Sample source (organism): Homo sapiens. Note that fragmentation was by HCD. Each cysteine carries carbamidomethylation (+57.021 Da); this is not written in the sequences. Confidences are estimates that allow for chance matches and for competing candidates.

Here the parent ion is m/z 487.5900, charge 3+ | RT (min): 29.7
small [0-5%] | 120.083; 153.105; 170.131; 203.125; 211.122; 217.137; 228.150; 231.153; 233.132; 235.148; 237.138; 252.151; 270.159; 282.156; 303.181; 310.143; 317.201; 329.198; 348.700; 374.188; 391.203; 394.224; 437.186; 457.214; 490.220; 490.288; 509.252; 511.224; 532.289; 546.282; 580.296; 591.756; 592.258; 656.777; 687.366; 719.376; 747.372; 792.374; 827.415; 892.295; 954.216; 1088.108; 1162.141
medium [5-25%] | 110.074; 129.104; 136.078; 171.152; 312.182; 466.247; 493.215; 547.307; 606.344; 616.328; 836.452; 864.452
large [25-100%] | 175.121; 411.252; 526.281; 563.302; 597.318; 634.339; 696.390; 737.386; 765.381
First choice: ARYVGSMVADVHR
P(correct): 99%
Alternatives: none
PTMs: none | Formula: C62H101N21O18S | Calculated monoisotopic mass: 1459.7354 Da | Intensity explained: 72% | Order not fixed by the main ion series: A1-R2, Y3-V4
Peaks accounted for:
110.074: imm H
136.078: imm Y
175.121: y1
211.122: b2-NH3
228.150: b2
237.138: int VH
312.182: y2
348.700: y6++
374.188: b3-NH3
394.224: y3-NH3
411.252: y3
490.288: b4
509.252: y4-NH3
526.281: y4
547.307: b5
580.296: y5-NH3
597.318: y5
606.344: a6
616.328: b6-H2O
634.339: b6
696.390: y6
737.386: a7
747.372: b7-H2O
765.381: b7
836.452: a8
864.452: b8